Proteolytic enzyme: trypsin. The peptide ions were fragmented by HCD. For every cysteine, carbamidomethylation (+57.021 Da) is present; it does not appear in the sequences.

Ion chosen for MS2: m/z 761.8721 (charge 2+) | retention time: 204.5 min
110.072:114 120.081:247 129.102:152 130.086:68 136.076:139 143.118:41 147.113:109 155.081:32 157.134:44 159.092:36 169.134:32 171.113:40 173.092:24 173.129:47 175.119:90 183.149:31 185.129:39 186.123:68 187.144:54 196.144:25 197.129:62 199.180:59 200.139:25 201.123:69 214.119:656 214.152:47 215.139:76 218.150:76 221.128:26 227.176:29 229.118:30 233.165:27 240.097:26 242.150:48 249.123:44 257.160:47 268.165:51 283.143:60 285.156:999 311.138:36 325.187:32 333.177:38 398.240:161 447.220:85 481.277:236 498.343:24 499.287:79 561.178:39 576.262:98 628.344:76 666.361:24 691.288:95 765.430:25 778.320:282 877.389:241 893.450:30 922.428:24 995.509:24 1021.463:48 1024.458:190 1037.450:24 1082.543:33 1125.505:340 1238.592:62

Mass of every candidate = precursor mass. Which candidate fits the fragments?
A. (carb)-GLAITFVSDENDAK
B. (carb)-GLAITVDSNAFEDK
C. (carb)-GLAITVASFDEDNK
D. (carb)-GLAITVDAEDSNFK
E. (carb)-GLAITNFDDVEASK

(carb)-GLAITFVSDENDAK, candidate A.

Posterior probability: 99%
Ions assigned: 147.11: y_1, 218.15: y_2, 333.18: y_3, 447.22: y_4, 576.26: y_5, 691.29: y_6, 778.32: y_7, 877.39: y_8, 1024.46: y_9, 1125.51: y_10, 1238.59: y_11, 214.12: b_2, 285.16: b_3, 398.24: b_4, 499.29: b_5, 129.10: y_1-H2O, 130.09: y_1-NH3, 200.14: y_2-H2O, 201.12: y_2-NH3, 481.28: b_5-H2O, 628.34: b_6-H2O, 186.12: a_2, 257.16: a_3, 157.13: LA-CO internal, 185.13: LA internal, 187.14: IT-CO internal, 197.13: IT-H2O internal, 215.14: IT internal, 221.13: TF-CO internal, 249.12: TF internal, 120.08: F immonium